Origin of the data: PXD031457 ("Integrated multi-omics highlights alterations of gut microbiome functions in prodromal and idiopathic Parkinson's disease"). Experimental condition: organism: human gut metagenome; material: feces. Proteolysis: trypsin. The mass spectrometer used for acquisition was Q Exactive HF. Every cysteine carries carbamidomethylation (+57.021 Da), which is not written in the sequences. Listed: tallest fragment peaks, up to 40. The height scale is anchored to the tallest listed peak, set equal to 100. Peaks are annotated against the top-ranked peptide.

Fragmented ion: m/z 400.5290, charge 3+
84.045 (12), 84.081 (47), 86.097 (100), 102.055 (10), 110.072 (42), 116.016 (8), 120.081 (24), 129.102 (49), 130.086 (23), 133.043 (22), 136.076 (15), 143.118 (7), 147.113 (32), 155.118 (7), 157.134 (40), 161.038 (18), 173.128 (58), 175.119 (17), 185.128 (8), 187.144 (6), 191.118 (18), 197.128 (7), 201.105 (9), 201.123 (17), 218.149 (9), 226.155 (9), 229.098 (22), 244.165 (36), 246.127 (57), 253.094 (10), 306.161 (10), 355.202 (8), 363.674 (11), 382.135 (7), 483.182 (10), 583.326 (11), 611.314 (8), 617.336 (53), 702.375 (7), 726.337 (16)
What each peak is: {"y1": 147.113, "y2": 244.165, "y5": 611.314, "y5^2": 306.161, "y6^2": 363.674, "y1-H2O": 129.102, "y1-NH3": 130.086, "y2-H2O": 226.155, "a1": 133.043, "a2": 246.127, "TV-CO internal": 173.128, "TV internal": 201.123, "DH internal": 253.094, "DHE internal": 382.135, "DHET internal": 483.182, "immonium E-H2O": 84.045, "immonium K-NH3": 84.081, "immonium L/I": 86.097, "immonium E": 102.055, "immonium H": 110.072}
Candidates: {"CITVDHETPK": "99%"}
Mods: only the fixed ones | Intensity explained: 65% | Bond coverage: 4 of 9 | Observed mass: 1198.565 Da | Termini: one end was not made by the enzyme | Residues the ladder does not order: C1-V4, H6-T8